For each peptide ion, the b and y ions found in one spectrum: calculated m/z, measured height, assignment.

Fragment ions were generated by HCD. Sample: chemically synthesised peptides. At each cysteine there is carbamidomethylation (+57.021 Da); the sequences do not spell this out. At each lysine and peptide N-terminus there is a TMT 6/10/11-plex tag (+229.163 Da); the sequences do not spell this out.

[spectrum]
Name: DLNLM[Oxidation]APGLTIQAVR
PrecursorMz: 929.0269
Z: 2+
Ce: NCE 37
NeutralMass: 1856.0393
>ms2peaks
175.119 : 45.0 (y1)
274.187 : 5.0 (y2)
345.197 : 100.0 (b1)
458.281 : 43.0 (b2)
473.283 : 8.0 (y4)
477.790 : 2.0 (y9²⁺)
513.309 : 2.0 (y10²⁺)
572.324 : 96.0 (b3)
586.367 : 12.0 (y5)
685.408 : 53.0 (b4)
687.415 : 9.0 (y6)
800.499 : 3.0 (y7)
832.444 : 17.0 (b5)
857.520 : 7.0 (y8)
903.481 : 17.0 (b6)
954.573 : 71.0 (y9)
1025.610 : 38.0 (y10)
1057.555 : 2.0 (b8)
1170.639 : 2.0 (b9)
1172.646 : 3.0 (y11)
1271.687 : 1.0 (b10)
1285.730 : 2.0 (y12)
1384.771 : 1.0 (b11)
1399.773 : 2.0 (y13)
1512.857 : 2.0 (y14)

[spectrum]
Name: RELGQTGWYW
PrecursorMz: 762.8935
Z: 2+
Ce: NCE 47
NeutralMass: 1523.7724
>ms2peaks
205.097 : 88.7 (y1)
368.160 : 25.8 (y2)
386.271 : 63.9 (b1)
407.243 : 42.3 (b5²⁺)
457.766 : 26.8 (b6²⁺)
486.277 : 32.0 (b7²⁺)
515.314 : 34.0 (b2)
628.398 : 14.4 (b3)
685.419 : 100.0 (b4)
813.478 : 37.1 (b5)
914.526 : 39.2 (b6)
971.547 : 63.9 (b7)

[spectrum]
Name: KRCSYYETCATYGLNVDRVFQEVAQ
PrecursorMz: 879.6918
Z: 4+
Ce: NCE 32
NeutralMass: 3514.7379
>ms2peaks
147.076 : 53.3 (y1)
218.114 : 45.3 (y2)
317.182 : 2.7 (y3)
593.297 : 9.3 (b10³⁺)
626.980 : 10.7 (b11³⁺)
681.334 : 2.7 (b12³⁺)
700.341 : 10.7 (b13³⁺)
723.384 : 6.7 (b7²⁺)
773.908 : 4.0 (b8²⁺)
776.050 : 5.3 (b15³⁺)
809.073 : 4.0 (b16³⁺)
853.923 : 4.0 (b9²⁺)
889.442 : 13.3 (b10²⁺)
899.449 : 14.7 (b18³⁺)
932.472 : 13.3 (b19³⁺)
939.966 : 17.3 (b11²⁺)
981.495 : 20.0 (b20³⁺)
1021.497 : 9.3 (b12²⁺)
1024.181 : 29.3 (b21³⁺)
1050.008 : 14.7 (b13²⁺)
1067.195 : 100.0 (b22³⁺)
1091.548 : 10.7 (y9)
1100.218 : 38.7 (b23³⁺)
1106.550 : 6.7 (b14²⁺)
1123.897 : 40.0 (b24³⁺)
1270.619 : 5.3 (b17²⁺)

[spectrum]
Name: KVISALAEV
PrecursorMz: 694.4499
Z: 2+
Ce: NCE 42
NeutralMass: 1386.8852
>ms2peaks
118.086 : 3.0 (y1)
247.129 : 1.0 (y2)
443.810 : 85.0 (b4²⁺)
479.328 : 100.0 (b5²⁺)
535.871 : 39.0 (b6²⁺)
571.389 : 17.0 (b7²⁺)
587.428 : 13.0 (b1)
635.910 : 4.0 (b8²⁺)
686.497 : 9.0 (b2)
799.581 : 6.0 (b3)
886.613 : 12.0 (b4)
957.650 : 12.0 (b5)
1070.734 : 4.0 (b6)
1141.771 : 2.0 (b7)

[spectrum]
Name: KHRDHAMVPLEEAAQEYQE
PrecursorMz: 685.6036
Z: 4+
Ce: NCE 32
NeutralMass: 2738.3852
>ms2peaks
148.060 : 11.1 (y1)
276.119 : 14.8 (y2)
294.218 : 3.7 (b1²⁺)
445.589 : 7.4 (b7³⁺)
478.612 : 18.5 (b8³⁺)
498.311 : 7.4 (b4²⁺)
510.962 : 14.8 (b9³⁺)
548.657 : 18.5 (b10³⁺)
587.428 : 3.7 (b1)
591.671 : 44.4 (b11³⁺)
602.359 : 7.4 (b6²⁺)
634.686 : 100.0 (b12³⁺)
658.365 : 48.1 (b13³⁺)
667.879 : 25.9 (b7²⁺)
717.414 : 55.6 (b8²⁺)
724.730 : 11.1 (b15³⁺)
767.744 : 3.7 (b16³⁺)
822.482 : 11.1 (b10²⁺)
887.003 : 11.1 (b11²⁺)
951.525 : 18.5 (b12²⁺)
987.043 : 11.1 (b13²⁺)
1022.562 : 11.1 (b14²⁺)

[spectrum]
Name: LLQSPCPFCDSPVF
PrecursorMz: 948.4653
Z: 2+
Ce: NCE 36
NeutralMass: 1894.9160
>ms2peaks
166.086 : 2.0 (y1)
265.155 : 13.0 (y2)
343.254 : 21.0 (b1)
362.207 : 35.0 (y3)
449.239 : 6.0 (y4)
456.338 : 30.0 (b2)
584.397 : 61.0 (b3)
671.429 : 80.0 (b4)
768.482 : 4.0 (b5)
928.512 : 100.0 (b6)
968.418 : 3.0 (y8)
1172.634 : 26.0 (b8)
1332.664 : 7.0 (b9)
1447.691 : 23.0 (b10)
1534.723 : 15.0 (b11)

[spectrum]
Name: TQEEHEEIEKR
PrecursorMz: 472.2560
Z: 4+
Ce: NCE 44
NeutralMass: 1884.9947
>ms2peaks
175.119 : 73.0 (y1)
266.692 : 75.0 (y2²⁺)
331.218 : 49.0 (b1)
387.755 : 26.0 (y4²⁺)
390.554 : 19.0 (y7³⁺)
427.714 : 32.0 (b5²⁺)
452.277 : 48.0 (y5²⁺)
459.276 : 76.0 (b2)
492.235 : 26.0 (b6²⁺)
516.798 : 100.0 (y6²⁺)
532.377 : 6.0 (y2)
556.757 : 27.0 (b7²⁺)
571.302 : 6.0 (b10³⁺)
585.327 : 51.0 (y7²⁺)
588.319 : 81.0 (b3)
649.849 : 9.0 (y8²⁺)
714.370 : 8.0 (y9²⁺)
717.362 : 66.0 (b4)

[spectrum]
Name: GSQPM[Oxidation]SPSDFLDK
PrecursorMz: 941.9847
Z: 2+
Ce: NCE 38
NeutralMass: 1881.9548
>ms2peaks
287.192 : 12.0 (b1)
374.224 : 34.0 (b2)
376.276 : 100.0 (y1)
491.303 : 19.0 (y2)
502.282 : 67.0 (b3)
525.787 : 2.0 (y7²⁺)
599.335 : 4.0 (b4)
604.387 : 9.0 (y3)
691.347 : 1.0 (y10²⁺)
746.370 : 2.0 (b5)
751.455 : 23.0 (y4)
833.402 : 2.0 (b6)
866.482 : 4.0 (y5)
953.514 : 4.0 (y6)
1050.567 : 18.0 (y7)
1132.514 : 2.0 (b9)
1137.599 : 6.0 (y8)
1381.687 : 1.0 (y10)

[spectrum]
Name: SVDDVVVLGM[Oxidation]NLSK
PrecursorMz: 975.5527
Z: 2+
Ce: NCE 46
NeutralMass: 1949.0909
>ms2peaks
317.202 : 27.0 (b1)
376.276 : 15.0 (y1)
416.271 : 8.0 (b2)
463.308 : 12.0 (y2)
531.298 : 24.0 (b3)
576.392 : 4.0 (y3)
646.325 : 100.0 (b4)
690.435 : 3.0 (y4)
745.393 : 32.0 (b5)
817.455 : 2.0 (y13²⁺)
844.461 : 22.0 (b6)
943.530 : 9.0 (b7)
1056.614 : 1.0 (b8)

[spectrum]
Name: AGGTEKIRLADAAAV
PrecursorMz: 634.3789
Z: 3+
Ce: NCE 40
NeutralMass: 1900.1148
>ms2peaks
118.086 : 48.7 (y1)
189.123 : 48.7 (y2)
301.207 : 15.4 (b1)
358.229 : 5.1 (b2)
415.250 : 5.1 (b3)
501.803 : 48.7 (b6²⁺)
516.298 : 7.7 (b4)
558.345 : 23.1 (b7²⁺)
628.898 : 18.0 (y10²⁺)
636.395 : 10.3 (b8²⁺)
645.341 : 12.8 (b5)
693.419 : 5.1 (y11²⁺)
728.456 : 7.7 (b10²⁺)
785.969 : 100.0 (b11²⁺)
800.965 : 15.4 (y14²⁺)
821.488 : 48.7 (b12²⁺)
857.007 : 41.0 (b13²⁺)
892.525 : 10.3 (b14²⁺)
899.531 : 2.6 (y9)

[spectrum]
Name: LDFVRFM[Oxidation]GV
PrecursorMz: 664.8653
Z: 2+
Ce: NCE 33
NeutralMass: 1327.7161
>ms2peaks
118.086 : 3.1 (y1)
175.108 : 11.3 (y2)
322.143 : 10.3 (y3)
343.254 : 33.0 (b1)
430.763 : 46.4 (b5²⁺)
458.281 : 100.0 (b2)
469.212 : 4.1 (y4)
504.297 : 10.3 (b6²⁺)
577.815 : 6.2 (b7²⁺)
605.350 : 29.9 (b3)
704.418 : 23.7 (b4)
724.381 : 4.1 (y6)
860.519 : 3.1 (b5)
871.449 : 21.7 (y7)
986.476 : 9.3 (y8)